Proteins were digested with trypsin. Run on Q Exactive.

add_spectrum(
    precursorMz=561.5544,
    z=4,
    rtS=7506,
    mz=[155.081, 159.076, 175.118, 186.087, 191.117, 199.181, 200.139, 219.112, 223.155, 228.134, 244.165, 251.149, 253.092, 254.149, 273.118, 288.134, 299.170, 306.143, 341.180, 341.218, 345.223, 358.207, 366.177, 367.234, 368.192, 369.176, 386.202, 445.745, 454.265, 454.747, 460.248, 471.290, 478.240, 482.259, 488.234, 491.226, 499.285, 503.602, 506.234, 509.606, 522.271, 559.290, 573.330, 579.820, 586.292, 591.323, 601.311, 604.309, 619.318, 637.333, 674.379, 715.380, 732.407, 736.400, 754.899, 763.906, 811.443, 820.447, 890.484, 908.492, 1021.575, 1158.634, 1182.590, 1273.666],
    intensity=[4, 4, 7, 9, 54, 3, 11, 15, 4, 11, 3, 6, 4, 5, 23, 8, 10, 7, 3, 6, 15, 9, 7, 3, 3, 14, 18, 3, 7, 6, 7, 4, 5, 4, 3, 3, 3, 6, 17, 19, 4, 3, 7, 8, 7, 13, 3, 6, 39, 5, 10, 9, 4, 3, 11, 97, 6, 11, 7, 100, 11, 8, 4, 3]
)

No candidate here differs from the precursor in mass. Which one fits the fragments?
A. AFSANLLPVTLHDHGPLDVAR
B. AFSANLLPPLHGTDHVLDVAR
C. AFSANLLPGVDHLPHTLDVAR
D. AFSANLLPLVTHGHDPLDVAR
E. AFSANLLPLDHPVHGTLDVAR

Answer: C

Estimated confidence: very strong
Assignments:
155.081	internal PG
159.076	internal SA
175.118	y1+
186.087	internal AN
191.117	a2+
200.139	internal NL-CO
219.112	b2+
223.155	internal HL-CO
228.134	internal NL
251.149	internal HL
253.092	internal DH
254.149	internal PGV
273.118	internal SAN
288.134	b3-H2O+
299.170	internal ANL
306.143	b3+
341.218	internal NLL
345.223	y3+
366.177	internal DHL
367.234	internal LPGV
369.176	internal PGVD
386.202	internal SANL
445.745	y8-H2O++
454.747	y8++
460.248	y4+
491.226	b5+
506.234	internal PGVDH
509.606	y14+++
573.330	y5+
579.820	y10++
586.292	b6-H2O+
604.309	b6+
619.318	internal PGVDHL
637.333	y11++
674.379	y6+
715.380	y13++
754.899	y14-H2O++
763.906	y14++
811.443	y7+
820.447	y15++
890.484	y8-H2O+
908.492	y8+
1021.575	y9+
1158.634	y10+
1273.666	y11+